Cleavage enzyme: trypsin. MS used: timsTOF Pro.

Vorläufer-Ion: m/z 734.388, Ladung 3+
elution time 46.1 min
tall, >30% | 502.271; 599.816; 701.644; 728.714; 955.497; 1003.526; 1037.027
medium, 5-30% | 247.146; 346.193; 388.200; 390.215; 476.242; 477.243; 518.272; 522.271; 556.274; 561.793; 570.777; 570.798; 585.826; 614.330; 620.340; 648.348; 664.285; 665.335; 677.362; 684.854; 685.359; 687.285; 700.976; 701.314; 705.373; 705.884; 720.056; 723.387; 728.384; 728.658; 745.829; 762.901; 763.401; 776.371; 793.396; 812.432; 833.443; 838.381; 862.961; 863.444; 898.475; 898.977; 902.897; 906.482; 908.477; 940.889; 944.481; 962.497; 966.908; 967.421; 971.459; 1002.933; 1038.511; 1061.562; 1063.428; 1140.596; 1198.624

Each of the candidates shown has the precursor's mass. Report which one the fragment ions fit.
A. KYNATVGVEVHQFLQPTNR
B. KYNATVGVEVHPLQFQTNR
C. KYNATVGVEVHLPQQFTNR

Answer: B

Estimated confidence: 0.99
Fragment assignments:
mz,ion
1003.53,y8
599.82,b11++
955.50,y17++
728.71,prec-NH3+++
502.27,y8++
1037.03,y18++
862.96,y15++
570.80,y9++
1061.56,b10
962.50,b9
1198.62,b11
665.34,y5
763.40,y13++ isotope
793.40,y6
812.43,y14++
906.48,y7
677.36,b6
762.90,y13++
620.34,y10++
728.38,prec-H2O+++
477.24,b4
685.36,y11++ isotope
388.20,b3-H2O
1140.60,y9
684.85,y11++
833.44,b8
518.27,y4
614.33,internal-PLQFQ
390.22,y3
522.27,b10-H2O++
944.48,b9-H2O
648.35,b12++
561.79,y9-H2O++
776.37,y6-NH3
898.48,y16++